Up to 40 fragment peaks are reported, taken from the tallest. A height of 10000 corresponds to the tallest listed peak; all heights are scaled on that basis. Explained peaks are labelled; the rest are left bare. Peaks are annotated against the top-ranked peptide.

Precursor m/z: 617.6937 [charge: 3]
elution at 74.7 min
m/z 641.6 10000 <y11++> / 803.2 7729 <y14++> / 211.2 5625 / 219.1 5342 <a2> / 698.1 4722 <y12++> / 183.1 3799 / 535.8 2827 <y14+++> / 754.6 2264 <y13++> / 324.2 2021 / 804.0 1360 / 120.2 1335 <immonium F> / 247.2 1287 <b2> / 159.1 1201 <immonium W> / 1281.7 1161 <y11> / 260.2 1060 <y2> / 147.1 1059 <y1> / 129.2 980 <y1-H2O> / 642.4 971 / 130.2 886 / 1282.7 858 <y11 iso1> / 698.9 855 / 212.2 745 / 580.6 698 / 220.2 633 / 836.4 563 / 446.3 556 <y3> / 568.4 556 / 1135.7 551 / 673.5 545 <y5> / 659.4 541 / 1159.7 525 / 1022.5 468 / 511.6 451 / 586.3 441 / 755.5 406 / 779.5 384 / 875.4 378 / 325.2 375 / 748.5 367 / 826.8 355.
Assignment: FVPLLPGNRSPNLWLK
Confidence in the match: almost certain
Molecular formula: C89H139N23O20
Monoisotopic mass: 1850.0567 Da
Matched intensity: 64%
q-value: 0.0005
Protein: DNA-dependent protein kinase catalytic subunit (PRKDC, P78527)
Location: 1194-1209
Taxon: Homo sapiens
Observed mass: 1850.059 Da

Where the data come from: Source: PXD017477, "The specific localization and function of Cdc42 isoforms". Organism(s): Homo sapiens. Enzyme used for proteolysis: trypsin. Run on Orbitrap Fusion, fragmented with HCD. Fragment tolerance: 0.5 m/z.